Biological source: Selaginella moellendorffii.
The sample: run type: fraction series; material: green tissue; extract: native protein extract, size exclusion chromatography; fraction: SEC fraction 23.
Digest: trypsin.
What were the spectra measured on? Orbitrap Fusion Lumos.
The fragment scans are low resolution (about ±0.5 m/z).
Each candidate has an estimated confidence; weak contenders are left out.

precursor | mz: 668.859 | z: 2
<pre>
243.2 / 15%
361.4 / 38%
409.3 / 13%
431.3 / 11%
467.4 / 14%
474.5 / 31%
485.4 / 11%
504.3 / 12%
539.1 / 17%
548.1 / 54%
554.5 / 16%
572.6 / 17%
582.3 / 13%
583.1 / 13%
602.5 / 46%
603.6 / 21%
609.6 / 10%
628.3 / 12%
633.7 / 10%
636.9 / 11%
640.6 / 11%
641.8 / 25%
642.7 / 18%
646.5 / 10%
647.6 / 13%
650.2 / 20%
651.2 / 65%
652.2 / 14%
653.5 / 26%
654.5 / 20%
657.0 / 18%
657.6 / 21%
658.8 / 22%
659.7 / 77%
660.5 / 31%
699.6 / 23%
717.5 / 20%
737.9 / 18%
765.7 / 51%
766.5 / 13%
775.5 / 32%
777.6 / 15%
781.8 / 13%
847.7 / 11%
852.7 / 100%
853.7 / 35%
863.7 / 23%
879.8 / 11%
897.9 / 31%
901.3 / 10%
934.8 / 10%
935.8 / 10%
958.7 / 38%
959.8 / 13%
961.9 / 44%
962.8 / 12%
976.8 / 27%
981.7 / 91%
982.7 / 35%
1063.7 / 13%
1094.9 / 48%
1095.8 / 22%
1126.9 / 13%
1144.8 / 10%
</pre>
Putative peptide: EIIESYQLSVR - 0.99
Elemental formula: C59H97N15O20
Theoretical neutral mass: 1335.7034 Da
Cleavages seen: 8 of 10
Peak labels:
<pre>
243.2 / 15% (b2+)
361.4 / 38% (y3+)
409.3 / 13% (?)
431.3 / 11% (?)
467.4 / 14% (b4-H2O+)
474.5 / 31% (y4+)
485.4 / 11% (b4+)
504.3 / 12% (?)
539.1 / 17% (?)
548.1 / 54% (y9++)
554.5 / 16% (b5-H2O+)
572.6 / 17% (b5+)
582.3 / 13% (?)
583.1 / 13% (?)
602.5 / 46% (y5+)
603.6 / 21% (y5+ 13C)
609.6 / 10% (?)
628.3 / 12% (?)
633.7 / 10% (?)
636.9 / 11% (?)
640.6 / 11% (?)
641.8 / 25% (?)
642.7 / 18% (?)
646.5 / 10% (?)
647.6 / 13% (?)
650.2 / 20% (?)
651.2 / 65% (?)
652.2 / 14% (?)
653.5 / 26% (?)
654.5 / 20% (?)
657.0 / 18% (?)
657.6 / 21% (?)
658.8 / 22% (?)
659.7 / 77% (?)
660.5 / 31% (?)
699.6 / 23% (?)
717.5 / 20% (b6-H2O+)
737.9 / 18% (?)
765.7 / 51% (y6+)
766.5 / 13% (y6+ 13C)
775.5 / 32% (?)
777.6 / 15% (?)
781.8 / 13% (?)
847.7 / 11% (?)
852.7 / 100% (y7+)
853.7 / 35% (y7+ 13C)
863.7 / 23% (b7+)
879.8 / 11% (?)
897.9 / 31% (?)
901.3 / 10% (?)
934.8 / 10% (?)
935.8 / 10% (?)
958.7 / 38% (b8-H2O+)
959.8 / 13% (b8-H2O+ 13C)
961.9 / 44% (?)
962.8 / 12% (?)
976.8 / 27% (b8+)
981.7 / 91% (y8+)
982.7 / 35% (y8+ 13C)
1063.7 / 13% (b9+)
1094.9 / 48% (y9+)
1095.8 / 22% (y9+ 13C)
1126.9 / 13% (?)
1144.8 / 10% (b10-H2O+)
</pre>